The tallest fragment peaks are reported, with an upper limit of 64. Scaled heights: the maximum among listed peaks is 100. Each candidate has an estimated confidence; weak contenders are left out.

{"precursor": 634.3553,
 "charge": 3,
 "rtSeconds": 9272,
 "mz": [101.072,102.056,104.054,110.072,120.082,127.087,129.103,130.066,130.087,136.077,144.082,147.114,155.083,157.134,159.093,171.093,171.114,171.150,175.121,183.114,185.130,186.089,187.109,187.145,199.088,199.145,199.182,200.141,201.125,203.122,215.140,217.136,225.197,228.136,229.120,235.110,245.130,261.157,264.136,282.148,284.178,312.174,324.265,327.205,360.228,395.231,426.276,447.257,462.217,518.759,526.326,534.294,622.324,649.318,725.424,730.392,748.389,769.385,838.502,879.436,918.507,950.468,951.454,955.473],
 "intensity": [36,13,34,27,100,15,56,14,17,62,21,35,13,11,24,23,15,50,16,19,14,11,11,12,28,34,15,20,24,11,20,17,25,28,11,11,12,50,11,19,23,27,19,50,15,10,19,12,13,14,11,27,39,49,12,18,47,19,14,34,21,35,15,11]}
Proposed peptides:
1) VVQVPTTLLAMVDSSVGGK (99%)
Formula: C83H145N21O27S
Monoisotopic mass: 1900.0339 Da
Matched intensity: 42%
Backbone bonds with an ion: 14 of 18
From protein: Pentafunctional AROM polypeptide (ARO1, Q5AME2)
Species: Candida albicans
Peak labels: 101.072 [immonium Q]; 104.054 [immonium M]; 129.103 [y1-H2O]; 130.087 [y1-NH3]; 147.114 [y1]; 171.150 [a2]; 187.109 [y2-NH3]; 199.145 [b2]; 261.157 [y3]; 327.205 [b3]; 360.228 [y4]; 426.276 [b4]; 447.257 [y5]; 526.326 [int(PTTLL)]; 534.294 [y6]; 649.318 [y7]; 725.424 [b7]; 748.389 [y8]; 838.502 [b8]; 879.436 [y9]; 950.468 [y10]

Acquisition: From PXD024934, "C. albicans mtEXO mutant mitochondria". Sample species: Candida albicans. Enzyme used for proteolysis: trypsin. How were the spectra acquired? On LTQ Orbitrap Elite, using HCD.